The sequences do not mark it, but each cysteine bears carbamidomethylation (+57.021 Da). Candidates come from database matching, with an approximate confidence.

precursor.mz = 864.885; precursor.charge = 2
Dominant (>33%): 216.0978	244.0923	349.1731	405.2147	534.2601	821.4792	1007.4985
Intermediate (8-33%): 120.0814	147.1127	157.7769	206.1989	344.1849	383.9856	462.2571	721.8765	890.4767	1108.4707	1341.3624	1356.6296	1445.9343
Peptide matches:
1. NEESDFEMTALLSDK [90%]
Elemental formula: C72H113N17O30S | Calculated monoisotopic mass: 1727.7560 Da | Matched intensity: 40% | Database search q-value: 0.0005 | From protein: GRIP and coiled-coil domain-containing protein 2-like isoform X1 (LOC113492738, A0A7E5VCZ7) | Protein's organism: Trichoplusia ni | Neutral mass: 1727.755 Da
Annotated peaks:
120.0814	imm. F
147.1127	y1
216.0978	a2
244.0923	b2
349.1731	y3
462.2571	y4
1007.4985	y9
1356.6296	y12

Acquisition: The study's record names Spodoptera frugiperda and Trichoplusia ni. Sample conditions: strain: High Five; material: cells; extract: tryptic peptides, high pH reversed-phase prefractionated; method: MaxQuant Andromeda peak list, HCD FTMS. Cleavage enzyme: trypsin. Charge deconvolution was applied to those fragments whose charge was readable.